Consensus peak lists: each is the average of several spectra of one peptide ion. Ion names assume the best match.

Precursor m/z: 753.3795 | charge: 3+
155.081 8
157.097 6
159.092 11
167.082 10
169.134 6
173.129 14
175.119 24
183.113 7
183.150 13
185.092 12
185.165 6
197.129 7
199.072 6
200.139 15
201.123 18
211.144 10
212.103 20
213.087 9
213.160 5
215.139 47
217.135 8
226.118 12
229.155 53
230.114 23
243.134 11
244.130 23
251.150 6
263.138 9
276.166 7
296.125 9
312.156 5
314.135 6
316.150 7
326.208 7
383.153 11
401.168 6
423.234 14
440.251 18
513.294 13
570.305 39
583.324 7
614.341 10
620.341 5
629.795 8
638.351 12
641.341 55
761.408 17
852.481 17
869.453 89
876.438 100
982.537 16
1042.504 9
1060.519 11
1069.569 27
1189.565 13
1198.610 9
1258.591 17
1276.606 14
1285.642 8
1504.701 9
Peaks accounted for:
175.119 → y1
276.166 → y2
423.234 → y3
570.305 → y4
641.341 → y5
869.453 → y7
982.537 → y8
1069.569 → y9
1198.610 → y10
1285.642 → y11
513.294 → b4
614.341 → b5
761.408 → b6
876.438 → b7
1060.519 → b9
1189.565 → b10
1276.606 → b11
1504.701 → b13
1042.504 → b18^2+
1258.591 → b11-H2O
629.795 → b11-H2O^2+
157.097 → internal PS-CO
167.082 → internal PS-H2O
173.129 → internal SI-CO
183.113 → internal SI-H2O
185.092 → internal PS
201.123 → internal SI
213.087 → internal DP
296.125 → internal PSE-H2O
314.135 → internal PSE
316.150 → internal SID
401.168 → internal PSES
159.092 → W immonium
First choice: ARVWTFDPSESIDIAFFTR (0.99)
Modifications: none | Formula: C105H152N26O30 | Theoretical neutral mass: 2257.1168 Da | Cleavages seen: 15 of 18 | Order not fixed by the main ion series: A1-W4

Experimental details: The sample material stems from Escherichia coli. The spectra were recorded with HCD fragmentation.